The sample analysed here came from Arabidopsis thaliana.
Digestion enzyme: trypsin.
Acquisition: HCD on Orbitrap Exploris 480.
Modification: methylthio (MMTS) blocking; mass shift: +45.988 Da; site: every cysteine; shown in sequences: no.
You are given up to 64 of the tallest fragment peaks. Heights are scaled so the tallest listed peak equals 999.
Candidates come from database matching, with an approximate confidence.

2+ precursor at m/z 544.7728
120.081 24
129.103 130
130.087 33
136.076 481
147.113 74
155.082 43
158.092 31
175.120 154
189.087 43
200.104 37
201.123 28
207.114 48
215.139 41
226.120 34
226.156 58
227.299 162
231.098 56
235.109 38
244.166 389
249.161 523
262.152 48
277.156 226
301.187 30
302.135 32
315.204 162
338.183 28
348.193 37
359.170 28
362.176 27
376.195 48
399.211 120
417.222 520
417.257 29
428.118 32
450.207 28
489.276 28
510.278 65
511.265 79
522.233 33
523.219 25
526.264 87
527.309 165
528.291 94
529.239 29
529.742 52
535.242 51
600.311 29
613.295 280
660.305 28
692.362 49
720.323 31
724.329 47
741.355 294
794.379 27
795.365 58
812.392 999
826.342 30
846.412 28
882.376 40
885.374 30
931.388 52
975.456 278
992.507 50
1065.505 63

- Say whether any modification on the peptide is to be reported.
  No reportable modification.

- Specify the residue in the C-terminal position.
  Arginine, symbol R.

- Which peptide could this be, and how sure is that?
  IYAQSSTYR [99%]

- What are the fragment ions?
  136.08 imm. Y; 158.09 y1-NH3; 175.12 y1; 189.09 internal-ST; 200.10 internal-AQ; 207.11 internal-YA-CO; 235.11 internal-YA; 249.16 a2; 277.16 b2; 338.18 y2; 348.19 b3; 362.18 y6-H2O(2+); 526.26 y4; 613.30 y5; 724.33 y6-NH3; 741.36 y6; 794.38 y7-H2O; 795.37 y7-NH3; 812.39 y7; 975.46 y8

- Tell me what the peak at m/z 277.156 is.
  m/z 277.156 = b2; the first 2 residues (IY), charge 1+.

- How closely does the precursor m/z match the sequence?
  Calculated m/z 544.7722 implies an error of +1.1 ppm.

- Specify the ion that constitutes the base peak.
  For m/z 812.392, the assignment is y7: the last 7 residues (AQSSTYR), charge 1+.